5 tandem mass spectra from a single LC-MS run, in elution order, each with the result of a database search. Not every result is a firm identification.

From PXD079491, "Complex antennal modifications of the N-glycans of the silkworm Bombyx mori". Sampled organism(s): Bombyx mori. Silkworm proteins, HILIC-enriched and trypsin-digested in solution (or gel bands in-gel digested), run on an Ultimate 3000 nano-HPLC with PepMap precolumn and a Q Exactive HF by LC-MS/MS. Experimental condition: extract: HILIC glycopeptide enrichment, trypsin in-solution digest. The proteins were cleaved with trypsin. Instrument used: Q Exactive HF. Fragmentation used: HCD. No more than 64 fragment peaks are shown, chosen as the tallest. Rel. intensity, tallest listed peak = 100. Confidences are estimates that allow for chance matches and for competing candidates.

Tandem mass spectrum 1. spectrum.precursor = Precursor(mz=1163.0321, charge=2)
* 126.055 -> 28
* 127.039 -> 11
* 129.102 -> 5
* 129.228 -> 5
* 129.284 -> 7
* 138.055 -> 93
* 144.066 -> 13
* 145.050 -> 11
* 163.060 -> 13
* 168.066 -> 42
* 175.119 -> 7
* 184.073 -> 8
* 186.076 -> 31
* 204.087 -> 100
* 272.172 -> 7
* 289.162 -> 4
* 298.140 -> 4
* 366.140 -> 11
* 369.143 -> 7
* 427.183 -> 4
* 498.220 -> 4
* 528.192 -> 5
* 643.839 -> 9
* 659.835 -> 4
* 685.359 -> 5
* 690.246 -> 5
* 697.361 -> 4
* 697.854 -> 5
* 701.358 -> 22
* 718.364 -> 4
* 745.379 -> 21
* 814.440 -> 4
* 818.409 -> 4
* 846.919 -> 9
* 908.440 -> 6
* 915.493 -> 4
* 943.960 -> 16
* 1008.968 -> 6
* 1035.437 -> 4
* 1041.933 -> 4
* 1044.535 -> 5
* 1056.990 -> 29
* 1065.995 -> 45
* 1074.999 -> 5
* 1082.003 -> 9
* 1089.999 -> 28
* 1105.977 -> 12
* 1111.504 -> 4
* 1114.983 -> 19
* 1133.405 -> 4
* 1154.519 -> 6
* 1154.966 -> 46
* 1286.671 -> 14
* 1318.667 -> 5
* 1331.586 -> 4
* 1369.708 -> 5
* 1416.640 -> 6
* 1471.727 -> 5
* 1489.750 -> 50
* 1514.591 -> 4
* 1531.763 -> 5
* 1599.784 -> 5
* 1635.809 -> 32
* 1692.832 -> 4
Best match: KN[+1038.3751]ETLPSVENR (prob. 90%)
Peak annotations:
* 126.055 -> 28 "n/a"
* 127.039 -> 11 "n/a"
* 129.102 -> 5 "n/a"
* 129.228 -> 5 "n/a"
* 129.284 -> 7 "n/a"
* 138.055 -> 93 "HexNAc fragment"
* 144.066 -> 13 "HexNAc fragment"
* 145.050 -> 11 "n/a"
* 163.060 -> 13 "n/a"
* 168.066 -> 42 "HexNAc-2H2O"
* 175.119 -> 7 "y1"
* 184.073 -> 8 "n/a"
* 186.076 -> 31 "HexNAc-H2O"
* 204.087 -> 100 "HexNAc"
* 272.172 -> 7 "n/a"
* 289.162 -> 4 "y2"
* 298.140 -> 4 "n/a"
* 366.140 -> 11 "HexHexNAc"
* 369.143 -> 7 "n/a"
* 427.183 -> 4 "n/a"
* 498.220 -> 4 "n/a"
* 528.192 -> 5 "Hex2HexNAc"
* 643.839 -> 9 "Y0^2"
* 659.835 -> 4 "n/a"
* 685.359 -> 5 "n/a"
* 690.246 -> 5 "n/a"
* 697.361 -> 4 "n/a"
* 697.854 -> 5 "n/a"
* 701.358 -> 22 "y6"
* 718.364 -> 4 "n/a"
* 745.379 -> 21 "Y1^2"
* 814.440 -> 4 "y7"
* 818.409 -> 4 "Y1+Fuc^2"
* 846.919 -> 9 "Y2^2"
* 908.440 -> 6 "n/a"
* 915.493 -> 4 "y8"
* 943.960 -> 16 "n/a"
* 1008.968 -> 6 "Y4^2"
* 1035.437 -> 4 "n/a"
* 1041.933 -> 4 "n/a"
* 1044.535 -> 5 "y9"
* 1056.990 -> 29 "n/a"
* 1065.995 -> 45 "n/a"
* 1074.999 -> 5 "n/a"
* 1082.003 -> 9 "n/a"
* 1089.999 -> 28 "Y5^2"
* 1105.977 -> 12 "n/a"
* 1111.504 -> 4 "n/a"
* 1114.983 -> 19 "n/a"
* 1133.405 -> 4 "n/a"
* 1154.519 -> 6 "n/a"
* 1154.966 -> 46 "n/a"
* 1286.671 -> 14 "Y0"
* 1318.667 -> 5 "n/a"
* 1331.586 -> 4 "n/a"
* 1369.708 -> 5 "n/a"
* 1416.640 -> 6 "n/a"
* 1471.727 -> 5 "n/a"
* 1489.750 -> 50 "Y1"
* 1514.591 -> 4 "n/a"
* 1531.763 -> 5 "n/a"
* 1599.784 -> 5 "n/a"
* 1635.809 -> 32 "Y1+Fuc"
* 1692.832 -> 4 "Y2"

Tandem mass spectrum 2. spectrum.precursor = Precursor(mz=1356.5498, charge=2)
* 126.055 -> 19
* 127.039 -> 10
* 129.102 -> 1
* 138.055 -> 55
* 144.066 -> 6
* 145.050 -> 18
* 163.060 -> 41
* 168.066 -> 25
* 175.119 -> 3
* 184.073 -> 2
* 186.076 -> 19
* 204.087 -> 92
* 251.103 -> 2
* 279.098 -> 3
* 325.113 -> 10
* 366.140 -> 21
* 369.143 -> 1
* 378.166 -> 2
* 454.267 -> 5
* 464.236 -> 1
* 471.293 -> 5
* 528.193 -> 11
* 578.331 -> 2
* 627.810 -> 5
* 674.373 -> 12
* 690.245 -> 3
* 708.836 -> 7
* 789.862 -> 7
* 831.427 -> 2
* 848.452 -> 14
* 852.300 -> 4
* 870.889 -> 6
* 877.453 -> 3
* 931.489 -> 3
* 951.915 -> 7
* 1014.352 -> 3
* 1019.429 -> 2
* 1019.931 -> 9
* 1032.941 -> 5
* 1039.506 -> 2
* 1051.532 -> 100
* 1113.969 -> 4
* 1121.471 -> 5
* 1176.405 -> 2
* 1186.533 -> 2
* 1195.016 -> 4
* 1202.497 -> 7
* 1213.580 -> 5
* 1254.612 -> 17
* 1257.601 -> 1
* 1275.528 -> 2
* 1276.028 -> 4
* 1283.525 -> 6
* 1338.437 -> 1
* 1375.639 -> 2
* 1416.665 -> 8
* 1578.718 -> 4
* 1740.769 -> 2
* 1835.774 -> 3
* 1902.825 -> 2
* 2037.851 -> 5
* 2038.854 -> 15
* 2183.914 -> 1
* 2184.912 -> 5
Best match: unassigned

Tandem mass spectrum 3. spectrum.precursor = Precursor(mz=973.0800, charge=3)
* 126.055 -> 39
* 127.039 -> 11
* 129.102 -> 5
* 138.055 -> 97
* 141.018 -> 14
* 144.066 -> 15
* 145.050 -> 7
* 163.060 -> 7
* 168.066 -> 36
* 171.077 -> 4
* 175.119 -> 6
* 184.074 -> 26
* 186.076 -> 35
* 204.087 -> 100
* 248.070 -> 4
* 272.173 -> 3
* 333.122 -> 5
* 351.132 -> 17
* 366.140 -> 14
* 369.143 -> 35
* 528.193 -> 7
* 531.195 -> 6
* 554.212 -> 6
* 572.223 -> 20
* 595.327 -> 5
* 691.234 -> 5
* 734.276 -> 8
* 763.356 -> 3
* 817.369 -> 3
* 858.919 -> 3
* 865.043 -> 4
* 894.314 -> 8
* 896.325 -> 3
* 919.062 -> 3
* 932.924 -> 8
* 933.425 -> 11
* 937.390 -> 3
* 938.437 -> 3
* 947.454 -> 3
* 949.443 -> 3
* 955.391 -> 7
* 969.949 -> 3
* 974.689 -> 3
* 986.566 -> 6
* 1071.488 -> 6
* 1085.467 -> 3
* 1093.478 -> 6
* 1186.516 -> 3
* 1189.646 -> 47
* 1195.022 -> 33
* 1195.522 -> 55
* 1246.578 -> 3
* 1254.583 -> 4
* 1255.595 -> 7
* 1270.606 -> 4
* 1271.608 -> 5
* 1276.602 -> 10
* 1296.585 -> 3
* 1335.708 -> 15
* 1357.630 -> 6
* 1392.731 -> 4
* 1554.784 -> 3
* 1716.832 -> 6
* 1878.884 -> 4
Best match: SC[+57.0215]PEGSVYKN[+730.2644]DSTTEC[+57.0215]VPR via the M+1 peak (prob. 90%)
Peak annotations:
* 126.055 -> 39 "n/a"
* 127.039 -> 11 "n/a"
* 129.102 -> 5 "n/a"
* 138.055 -> 97 "HexNAc fragment"
* 141.018 -> 14 "n/a"
* 144.066 -> 15 "HexNAc fragment"
* 145.050 -> 7 "n/a"
* 163.060 -> 7 "n/a"
* 168.066 -> 36 "HexNAc-2H2O"
* 171.077 -> 4 "n/a"
* 175.119 -> 6 "y1"
* 184.074 -> 26 "n/a"
* 186.076 -> 35 "HexNAc-H2O"
* 204.087 -> 100 "HexNAc"
* 248.070 -> 4 "b2"
* 272.173 -> 3 "y2"
* 333.122 -> 5 "n/a"
* 351.132 -> 17 "n/a"
* 366.140 -> 14 "HexHexNAc"
* 369.143 -> 35 "n/a"
* 528.193 -> 7 "Hex2HexNAc"
* 531.195 -> 6 "n/a"
* 554.212 -> 6 "n/a"
* 572.223 -> 20 "n/a"
* 595.327 -> 5 "n/a"
* 691.234 -> 5 "n/a"
* 734.276 -> 8 "n/a"
* 763.356 -> 3 "n/a"
* 817.369 -> 3 "n/a"
* 858.919 -> 3 "n/a"
* 865.043 -> 4 "n/a"
* 894.314 -> 8 "n/a"
* 896.325 -> 3 "n/a"
* 919.062 -> 3 "n/a"
* 932.924 -> 8 "n/a"
* 933.425 -> 11 "n/a"
* 937.390 -> 3 "n/a"
* 938.437 -> 3 "n/a"
* 947.454 -> 3 "n/a"
* 949.443 -> 3 "y8"
* 955.391 -> 7 "n/a"
* 969.949 -> 3 "y17^2"
* 974.689 -> 3 "n/a"
* 986.566 -> 6 "n/a"
* 1071.488 -> 6 "n/a"
* 1085.467 -> 3 "n/a"
* 1093.478 -> 6 "Y0^2"
* 1186.516 -> 3 "n/a"
* 1189.646 -> 47 "n/a"
* 1195.022 -> 33 "Y1^2"
* 1195.522 -> 55 "Y1^2 iso1"
* 1246.578 -> 3 "n/a"
* 1254.583 -> 4 "n/a"
* 1255.595 -> 7 "n/a"
* 1270.606 -> 4 "n/a"
* 1271.608 -> 5 "n/a"
* 1276.602 -> 10 "n/a"
* 1296.585 -> 3 "n/a"
* 1335.708 -> 15 "n/a"
* 1357.630 -> 6 "n/a"
* 1392.731 -> 4 "n/a"
* 1554.784 -> 3 "n/a"
* 1716.832 -> 6 "n/a"
* 1878.884 -> 4 "n/a"

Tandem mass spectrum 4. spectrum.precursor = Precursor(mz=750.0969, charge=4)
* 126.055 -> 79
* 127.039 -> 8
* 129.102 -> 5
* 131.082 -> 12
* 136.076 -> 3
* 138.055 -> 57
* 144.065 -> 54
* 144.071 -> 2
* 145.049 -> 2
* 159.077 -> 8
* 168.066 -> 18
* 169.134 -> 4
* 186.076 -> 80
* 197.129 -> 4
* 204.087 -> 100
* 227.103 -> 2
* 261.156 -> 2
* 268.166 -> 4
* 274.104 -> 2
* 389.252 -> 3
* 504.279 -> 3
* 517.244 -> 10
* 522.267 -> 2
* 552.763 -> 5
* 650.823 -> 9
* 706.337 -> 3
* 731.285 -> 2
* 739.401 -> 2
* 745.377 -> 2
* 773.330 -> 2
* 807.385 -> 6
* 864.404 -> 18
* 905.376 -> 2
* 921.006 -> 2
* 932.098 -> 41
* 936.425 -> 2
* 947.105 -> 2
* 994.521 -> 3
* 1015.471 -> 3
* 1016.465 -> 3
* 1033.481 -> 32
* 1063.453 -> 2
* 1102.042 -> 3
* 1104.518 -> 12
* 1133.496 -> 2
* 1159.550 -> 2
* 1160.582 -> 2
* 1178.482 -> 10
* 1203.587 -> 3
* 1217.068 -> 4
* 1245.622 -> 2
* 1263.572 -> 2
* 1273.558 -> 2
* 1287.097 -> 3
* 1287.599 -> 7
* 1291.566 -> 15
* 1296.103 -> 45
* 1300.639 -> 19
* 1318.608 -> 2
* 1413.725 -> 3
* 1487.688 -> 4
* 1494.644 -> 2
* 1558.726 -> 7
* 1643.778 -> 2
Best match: SADDSATTAKDDIPVAPETSDDKNK with O-linked sugar of composition HexNAc2 (+406.159 Da); the site is not settled (prob. 90%)
Peak annotations:
* 126.055 -> 79 "n/a"
* 127.039 -> 8 "n/a"
* 129.102 -> 5 "y1-H2O"
* 131.082 -> 12 "y2^2"
* 136.076 -> 3 "n/a"
* 138.055 -> 57 "HexNAc fragment"
* 144.065 -> 54 "HexNAc fragment"
* 144.071 -> 2 "n/a"
* 145.049 -> 2 "n/a"
* 159.077 -> 8 "b2"
* 168.066 -> 18 "HexNAc-2H2O"
* 169.134 -> 4 "int(PV-CO)"
* 186.076 -> 80 "HexNAc-H2O"
* 197.129 -> 4 "int(PV)"
* 204.087 -> 100 "HexNAc"
* 227.103 -> 2 "int(PE)"
* 261.156 -> 2 "y2"
* 268.166 -> 4 "int(PVA)"
* 274.104 -> 2 "b3"
* 389.252 -> 3 "y3"
* 504.279 -> 3 "y4"
* 517.244 -> 10 "y9^2"
* 522.267 -> 2 "n/a"
* 552.763 -> 5 "y10^2"
* 650.823 -> 9 "y12^2"
* 706.337 -> 3 "y6"
* 731.285 -> 2 "b8-H2O"
* 739.401 -> 2 "n/a"
* 745.377 -> 2 "n/a"
* 773.330 -> 2 "n/a"
* 807.385 -> 6 "y7"
* 864.404 -> 18 "Y0^3"
* 905.376 -> 2 "n/a"
* 921.006 -> 2 "n/a"
* 932.098 -> 41 "Y1^3"
* 936.425 -> 2 "y8"
* 947.105 -> 2 "n/a"
* 994.521 -> 3 "n/a"
* 1015.471 -> 3 "y9-H2O"
* 1016.465 -> 3 "n/a"
* 1033.481 -> 32 "y9"
* 1063.453 -> 2 "b11"
* 1102.042 -> 3 "y21^2"
* 1104.518 -> 12 "y10"
* 1133.496 -> 2 "n/a"
* 1159.550 -> 2 "y22^2"
* 1160.582 -> 2 "n/a"
* 1178.482 -> 10 "b12"
* 1203.587 -> 3 "y11"
* 1217.068 -> 4 "y23^2"
* 1245.622 -> 2 "n/a"
* 1263.572 -> 2 "a13"
* 1273.558 -> 2 "b13-H2O"
* 1287.097 -> 3 "n/a"
* 1287.599 -> 7 "n/a"
* 1291.566 -> 15 "b13"
* 1296.103 -> 45 "Y0^2"
* 1300.639 -> 19 "y12"
* 1318.608 -> 2 "n/a"
* 1413.725 -> 3 "y13"
* 1487.688 -> 4 "b15"
* 1494.644 -> 2 "n/a"
* 1558.726 -> 7 "b16"
* 1643.778 -> 2 "y15"

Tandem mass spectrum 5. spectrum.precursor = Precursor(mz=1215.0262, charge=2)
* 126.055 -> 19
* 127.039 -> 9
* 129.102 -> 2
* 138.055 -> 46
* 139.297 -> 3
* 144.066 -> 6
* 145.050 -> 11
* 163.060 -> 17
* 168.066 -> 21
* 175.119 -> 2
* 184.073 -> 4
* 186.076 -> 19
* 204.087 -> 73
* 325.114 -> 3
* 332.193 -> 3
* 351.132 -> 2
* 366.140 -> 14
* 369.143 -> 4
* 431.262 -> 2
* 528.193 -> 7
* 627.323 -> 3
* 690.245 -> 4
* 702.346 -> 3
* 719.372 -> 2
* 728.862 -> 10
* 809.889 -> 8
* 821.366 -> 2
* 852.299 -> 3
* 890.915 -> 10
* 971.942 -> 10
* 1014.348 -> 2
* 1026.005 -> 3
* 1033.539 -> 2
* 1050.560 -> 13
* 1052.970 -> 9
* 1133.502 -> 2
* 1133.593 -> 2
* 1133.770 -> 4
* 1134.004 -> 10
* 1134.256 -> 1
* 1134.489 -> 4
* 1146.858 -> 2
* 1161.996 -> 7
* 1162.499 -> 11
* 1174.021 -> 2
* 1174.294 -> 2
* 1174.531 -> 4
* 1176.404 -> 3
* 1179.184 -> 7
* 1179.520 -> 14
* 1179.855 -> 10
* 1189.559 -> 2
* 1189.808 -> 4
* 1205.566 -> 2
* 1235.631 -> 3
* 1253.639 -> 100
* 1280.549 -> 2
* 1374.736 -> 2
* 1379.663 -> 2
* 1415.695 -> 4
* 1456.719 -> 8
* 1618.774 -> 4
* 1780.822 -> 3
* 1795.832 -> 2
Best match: AFN[+1378.4757]SSLVANK (prob. 90%)
Peak annotations:
* 126.055 -> 19 "n/a"
* 127.039 -> 9 "n/a"
* 129.102 -> 2 "y1-H2O"
* 138.055 -> 46 "HexNAc fragment"
* 139.297 -> 3 "n/a"
* 144.066 -> 6 "HexNAc fragment"
* 145.050 -> 11 "n/a"
* 163.060 -> 17 "n/a"
* 168.066 -> 21 "HexNAc-2H2O"
* 175.119 -> 2 "n/a"
* 184.073 -> 4 "n/a"
* 186.076 -> 19 "HexNAc-H2O"
* 204.087 -> 73 "HexNAc"
* 325.114 -> 3 "n/a"
* 332.193 -> 3 "y3"
* 351.132 -> 2 "n/a"
* 366.140 -> 14 "HexHexNAc"
* 369.143 -> 4 "n/a"
* 431.262 -> 2 "y4"
* 528.193 -> 7 "Hex2HexNAc"
* 627.323 -> 3 "Y1^2"
* 690.245 -> 4 "n/a"
* 702.346 -> 3 "b7-NH3"
* 719.372 -> 2 "b7"
* 728.862 -> 10 "Y2^2"
* 809.889 -> 8 "Y3^2"
* 821.366 -> 2 "n/a"
* 852.299 -> 3 "n/a"
* 890.915 -> 10 "Y4^2"
* 971.942 -> 10 "Y5^2"
* 1014.348 -> 2 "n/a"
* 1026.005 -> 3 "n/a"
* 1033.539 -> 2 "n/a"
* 1050.560 -> 13 "Y0"
* 1052.970 -> 9 "n/a"
* 1133.502 -> 2 "n/a"
* 1133.593 -> 2 "n/a"
* 1133.770 -> 4 "n/a"
* 1134.004 -> 10 "n/a"
* 1134.256 -> 1 "n/a"
* 1134.489 -> 4 "n/a"
* 1146.858 -> 2 "n/a"
* 1161.996 -> 7 "n/a"
* 1162.499 -> 11 "n/a"
* 1174.021 -> 2 "n/a"
* 1174.294 -> 2 "n/a"
* 1174.531 -> 4 "n/a"
* 1176.404 -> 3 "n/a"
* 1179.184 -> 7 "n/a"
* 1179.520 -> 14 "n/a"
* 1179.855 -> 10 "n/a"
* 1189.559 -> 2 "n/a"
* 1189.808 -> 4 "n/a"
* 1205.566 -> 2 "n/a"
* 1235.631 -> 3 "n/a"
* 1253.639 -> 100 "Y1"
* 1280.549 -> 2 "n/a"
* 1374.736 -> 2 "n/a"
* 1379.663 -> 2 "n/a"
* 1415.695 -> 4 "n/a"
* 1456.719 -> 8 "Y2"
* 1618.774 -> 4 "Y3"
* 1780.822 -> 3 "Y4"
* 1795.832 -> 2 "n/a"